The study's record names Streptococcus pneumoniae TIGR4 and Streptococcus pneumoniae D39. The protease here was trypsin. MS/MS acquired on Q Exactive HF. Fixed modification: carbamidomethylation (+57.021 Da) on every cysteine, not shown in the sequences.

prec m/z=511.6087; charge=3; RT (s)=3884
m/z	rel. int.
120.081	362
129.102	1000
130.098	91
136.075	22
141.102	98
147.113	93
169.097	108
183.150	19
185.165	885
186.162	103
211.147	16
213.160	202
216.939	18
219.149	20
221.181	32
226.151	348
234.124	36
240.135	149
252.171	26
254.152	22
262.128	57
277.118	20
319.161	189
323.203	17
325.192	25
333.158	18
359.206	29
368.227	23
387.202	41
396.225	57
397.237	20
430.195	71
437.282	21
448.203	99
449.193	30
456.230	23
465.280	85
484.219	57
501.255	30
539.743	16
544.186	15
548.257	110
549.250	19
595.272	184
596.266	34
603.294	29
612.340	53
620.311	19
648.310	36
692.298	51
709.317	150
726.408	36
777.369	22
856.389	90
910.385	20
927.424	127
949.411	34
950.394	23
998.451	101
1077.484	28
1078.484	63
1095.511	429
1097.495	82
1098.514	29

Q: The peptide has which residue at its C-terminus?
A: It is lysine (K).

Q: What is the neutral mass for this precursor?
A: Subtract 1.00728 from the m/z and multiply the result by 3: 1531.804 Da.

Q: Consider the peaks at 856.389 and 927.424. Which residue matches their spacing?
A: For a gap of 71.035, the match is alanine (A), with residue mass 71.037.

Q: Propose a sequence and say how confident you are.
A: VLPKPAAFNFEGDK, very strong, 99%

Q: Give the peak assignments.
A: y1-18 = 129.102, a2 = 185.165, y10 = 1095.511, immonium F = 120.081, b2 = 213.160, y3 = 319.161, y5 = 595.272, y6 = 709.317, internal PAA = 240.135, y8 = 927.424, y10(2+) = 548.257, internal PA = 169.097, y9 = 998.451, y4 = 448.203, internal PA-28 = 141.102, y1 = 147.113, y7 = 856.389, internal PKPAA = 465.280, y4-18 = 430.195, y10-17 = 1078.484, y6-17 = 692.298, internal PAAF = 387.202, internal PAAFNF = 648.310, y11-18(2+) = 603.294, internal KPAA = 368.227, y8-17 = 910.385, internal FE = 277.118, internal AFN = 333.158, b4-17(2+) = 211.147, y10-17(2+) = 539.743

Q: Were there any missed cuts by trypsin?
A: There are none.

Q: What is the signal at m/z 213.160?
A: You are looking at b2 at m/z 213.160, which corresponds to the first 2 residues (VL), charge 1+.

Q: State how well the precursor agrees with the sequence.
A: Theory gives m/z 511.6084; the error is then +0.5 ppm.